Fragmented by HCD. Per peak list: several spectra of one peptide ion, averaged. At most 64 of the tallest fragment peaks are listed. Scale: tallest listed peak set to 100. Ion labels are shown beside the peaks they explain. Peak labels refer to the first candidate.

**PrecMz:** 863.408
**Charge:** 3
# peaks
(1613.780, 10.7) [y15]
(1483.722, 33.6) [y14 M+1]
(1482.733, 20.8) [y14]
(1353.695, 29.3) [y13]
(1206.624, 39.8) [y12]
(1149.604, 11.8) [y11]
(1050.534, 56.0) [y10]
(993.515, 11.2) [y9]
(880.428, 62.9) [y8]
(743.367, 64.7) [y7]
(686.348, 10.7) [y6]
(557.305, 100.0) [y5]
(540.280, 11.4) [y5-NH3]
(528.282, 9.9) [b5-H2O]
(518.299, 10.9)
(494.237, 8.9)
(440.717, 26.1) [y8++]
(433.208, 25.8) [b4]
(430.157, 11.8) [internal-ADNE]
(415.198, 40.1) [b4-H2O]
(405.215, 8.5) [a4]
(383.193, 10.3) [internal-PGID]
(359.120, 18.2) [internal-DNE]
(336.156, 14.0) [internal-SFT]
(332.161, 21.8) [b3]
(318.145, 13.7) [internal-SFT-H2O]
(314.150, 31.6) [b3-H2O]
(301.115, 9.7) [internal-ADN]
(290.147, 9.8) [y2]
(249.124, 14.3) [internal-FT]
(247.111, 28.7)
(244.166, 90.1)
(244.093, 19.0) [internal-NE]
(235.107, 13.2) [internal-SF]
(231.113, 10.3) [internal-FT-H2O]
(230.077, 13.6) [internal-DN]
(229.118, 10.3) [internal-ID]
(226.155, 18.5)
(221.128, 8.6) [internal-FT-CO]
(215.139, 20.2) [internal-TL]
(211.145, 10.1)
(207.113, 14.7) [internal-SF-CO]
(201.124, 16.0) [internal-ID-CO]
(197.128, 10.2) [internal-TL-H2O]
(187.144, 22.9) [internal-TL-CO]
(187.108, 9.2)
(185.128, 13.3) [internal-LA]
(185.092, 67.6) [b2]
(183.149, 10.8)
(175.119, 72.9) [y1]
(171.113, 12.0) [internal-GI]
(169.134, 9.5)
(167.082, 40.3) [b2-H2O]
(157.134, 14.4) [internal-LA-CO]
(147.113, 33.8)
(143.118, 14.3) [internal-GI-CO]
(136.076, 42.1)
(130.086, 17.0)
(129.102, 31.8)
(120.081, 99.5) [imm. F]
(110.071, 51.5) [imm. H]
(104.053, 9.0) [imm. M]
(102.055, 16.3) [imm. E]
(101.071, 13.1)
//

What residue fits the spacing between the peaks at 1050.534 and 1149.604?
The match is valine (V): gap 99.070, residue mass 99.068.

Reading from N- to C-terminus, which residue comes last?
R, arginine.

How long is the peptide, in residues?
Peptide length = 24 residues.

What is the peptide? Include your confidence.
  PSFTLADNEMEFGVGIHGEPGIDR, probability 99%

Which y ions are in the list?
y1, y2, y5, y6, y7, y8, y9, y10, y11, y12, y13, y14 and y15.

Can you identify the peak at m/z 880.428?
The ion at m/z 880.428 is y8, corresponding to the last 8 residues (HGEPGIDR), charge 1+.